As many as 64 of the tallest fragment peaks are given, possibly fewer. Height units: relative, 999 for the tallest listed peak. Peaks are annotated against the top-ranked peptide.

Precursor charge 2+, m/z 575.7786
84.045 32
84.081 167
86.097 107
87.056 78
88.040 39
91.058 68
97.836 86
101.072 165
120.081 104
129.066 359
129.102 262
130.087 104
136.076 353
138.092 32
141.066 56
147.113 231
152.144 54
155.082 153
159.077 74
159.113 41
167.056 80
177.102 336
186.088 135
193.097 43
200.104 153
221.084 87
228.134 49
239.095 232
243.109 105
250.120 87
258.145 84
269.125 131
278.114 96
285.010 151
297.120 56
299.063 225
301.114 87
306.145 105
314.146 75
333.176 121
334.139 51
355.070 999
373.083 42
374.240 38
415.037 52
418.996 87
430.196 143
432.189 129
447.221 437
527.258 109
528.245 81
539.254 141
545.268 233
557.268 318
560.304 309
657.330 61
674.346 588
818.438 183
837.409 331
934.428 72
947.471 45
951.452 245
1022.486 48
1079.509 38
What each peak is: 147.11 (y1 +K); 333.18 (y2 +E[Carbamidomethyl]); 447.22 (y3 +N); 560.30 (y4 +I); 674.35 (y5 +N); 837.41 (y6 +Y); 951.45 (y7 +N); 1022.49 (y8 +A); 1079.51 (y9 +G); 129.07 (b2 +AG); 200.10 (b3 +A); 314.15 (b4 +N); 129.10 (y1-H2O); 130.09 (y1-NH3); 430.20 (y3-NH3); 934.43 (y7-NH3); 297.12 (b4-NH3); 101.07 (a2); 186.09 (int. AN); 228.13 (int. NI); 243.11 (int. GAN); 250.12 (int. NY-CO); 278.11 (int. NY); 301.11 (int. NE[Carbamidomethyl]); 528.25 (int. NINE[Carbamidomethyl]); 84.08 (immonium K-NH3); 86.10 (immonium L/I); 87.06 (immonium N); 136.08 (immonium Y)
Sequence: AGANYNINE[Carbamidomethyl]K (confidence 90%)
Modified residues: carbamidomethylation on E9
Cleavages seen: 9 of 9
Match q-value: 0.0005
Species: Flavobacterium johnsoniae

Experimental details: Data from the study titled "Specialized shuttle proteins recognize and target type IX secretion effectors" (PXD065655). The specimen is from Flavobacterium johnsoniae. Proteins were digested with trypsin. Source instrument: Q Exactive Plus. The software merged each recognised isotope cluster into one peak at charge 1.